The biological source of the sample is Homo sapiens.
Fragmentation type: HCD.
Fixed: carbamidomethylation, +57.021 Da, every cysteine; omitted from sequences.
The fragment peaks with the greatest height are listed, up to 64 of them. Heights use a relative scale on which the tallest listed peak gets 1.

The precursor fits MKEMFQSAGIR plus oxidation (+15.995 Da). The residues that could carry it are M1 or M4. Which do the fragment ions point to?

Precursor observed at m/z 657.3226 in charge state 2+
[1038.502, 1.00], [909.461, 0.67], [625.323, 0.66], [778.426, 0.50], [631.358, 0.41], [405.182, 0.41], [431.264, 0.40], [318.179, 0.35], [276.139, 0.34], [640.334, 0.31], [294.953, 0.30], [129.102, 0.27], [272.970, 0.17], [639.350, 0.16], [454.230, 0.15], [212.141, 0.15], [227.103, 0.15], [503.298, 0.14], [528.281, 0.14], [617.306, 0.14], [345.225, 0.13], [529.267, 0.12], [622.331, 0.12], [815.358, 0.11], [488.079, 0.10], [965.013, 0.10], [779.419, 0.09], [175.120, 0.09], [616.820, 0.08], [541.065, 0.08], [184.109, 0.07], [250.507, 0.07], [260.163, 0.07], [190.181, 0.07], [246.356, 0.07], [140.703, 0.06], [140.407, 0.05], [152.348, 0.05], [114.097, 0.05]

Result: site M1, M(+15.99)KEMFQSAGIR. Checked against b3 at 405.182, y8 at 909.461 and y9 at 1038.502: M1 fits, no fit for M4.

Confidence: 99%
Peak assignments: y1 175.120, y3 345.225, y5 503.298, y6 631.358, y7 778.426, y8 909.461, y9 1038.502, b2 276.139, b3 405.182, b2-CH4SO 212.141, parent-CH4SO²⁺ 625.323